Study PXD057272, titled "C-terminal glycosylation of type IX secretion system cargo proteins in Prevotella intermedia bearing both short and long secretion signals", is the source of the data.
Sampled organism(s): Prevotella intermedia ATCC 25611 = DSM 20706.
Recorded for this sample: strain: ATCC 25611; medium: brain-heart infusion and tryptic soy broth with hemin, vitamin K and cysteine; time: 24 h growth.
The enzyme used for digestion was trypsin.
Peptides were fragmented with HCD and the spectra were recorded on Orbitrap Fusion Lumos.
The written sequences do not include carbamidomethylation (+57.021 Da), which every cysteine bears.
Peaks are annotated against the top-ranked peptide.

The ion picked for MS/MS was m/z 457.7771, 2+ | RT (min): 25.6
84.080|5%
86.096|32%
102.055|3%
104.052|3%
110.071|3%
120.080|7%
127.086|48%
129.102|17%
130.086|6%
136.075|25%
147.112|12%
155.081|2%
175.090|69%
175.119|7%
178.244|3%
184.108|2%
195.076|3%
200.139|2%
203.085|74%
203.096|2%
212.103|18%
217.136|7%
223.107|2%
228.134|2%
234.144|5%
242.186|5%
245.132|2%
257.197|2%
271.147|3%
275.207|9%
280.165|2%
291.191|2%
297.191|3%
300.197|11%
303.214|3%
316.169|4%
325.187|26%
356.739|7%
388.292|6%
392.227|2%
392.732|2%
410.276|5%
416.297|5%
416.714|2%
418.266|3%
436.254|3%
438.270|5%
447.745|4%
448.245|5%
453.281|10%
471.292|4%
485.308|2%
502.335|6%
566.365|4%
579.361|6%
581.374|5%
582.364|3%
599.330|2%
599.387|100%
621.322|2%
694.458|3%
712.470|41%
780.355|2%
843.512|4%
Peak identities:
y1 +K: 147.112
y2 +K: 275.207
y3 +I: 388.292
y4 +N: 502.335
y5 +P: 599.387
y5^2: 300.197
y6 +L: 712.470
y6^2: 356.739
y7 +M: 843.512
b2 +AM: 203.085
b3 +L: 316.169
y1-18: 129.102
y1-17: 130.086
y2-18: 257.197
y4-17: 485.308
y5-17: 582.364
a2: 175.090
int. PN-28: 184.108
int. NI-28: 200.139
int. PN: 212.103
int. ML-28: 217.136
int. NI: 228.134
int. IK: 242.186
int. ML: 245.132
int. LPN: 325.187
int. LPNI: 438.270
int. PNIK: 453.281
Imm-K-17: 84.080
Imm-L/I: 86.096
Imm-M: 104.052
Peptide call: AMLPNIKK [0.99]
Modifications: none; Formula: C41H75N11O10S; Precursor mass error: -2.5 ppm; Backbone bonds with an ion: 7 of 7; Precursor neutral mass: 913.540 Da